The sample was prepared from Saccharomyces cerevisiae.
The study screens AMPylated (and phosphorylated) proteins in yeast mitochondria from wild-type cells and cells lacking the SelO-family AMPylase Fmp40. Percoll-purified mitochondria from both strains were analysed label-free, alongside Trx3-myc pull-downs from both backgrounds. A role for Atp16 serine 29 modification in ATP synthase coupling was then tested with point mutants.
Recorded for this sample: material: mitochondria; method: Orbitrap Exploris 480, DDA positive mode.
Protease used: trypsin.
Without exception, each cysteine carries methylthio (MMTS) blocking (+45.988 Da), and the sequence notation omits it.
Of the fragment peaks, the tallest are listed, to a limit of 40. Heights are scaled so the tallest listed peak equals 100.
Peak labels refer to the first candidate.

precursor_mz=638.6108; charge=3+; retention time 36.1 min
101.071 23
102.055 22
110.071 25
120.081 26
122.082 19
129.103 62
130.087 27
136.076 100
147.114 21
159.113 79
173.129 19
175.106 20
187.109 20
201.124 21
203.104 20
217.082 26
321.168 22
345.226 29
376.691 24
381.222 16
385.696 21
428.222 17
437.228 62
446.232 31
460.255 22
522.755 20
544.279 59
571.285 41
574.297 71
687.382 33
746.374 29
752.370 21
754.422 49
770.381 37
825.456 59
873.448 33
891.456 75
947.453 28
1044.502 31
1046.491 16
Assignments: {"y3+ +LGR": 345.226, "y4+ +D": 460.255, "y5+ +N": 574.297, "y6+ +L": 687.382, "E immonium": 102.055, "Y immonium": 136.076}
Match: SKNEMYDDDELNDLGR (0.90)
Mods: none
Bonds covered: 4 of 15
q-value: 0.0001
Precursor neutral mass: 1912.811 Da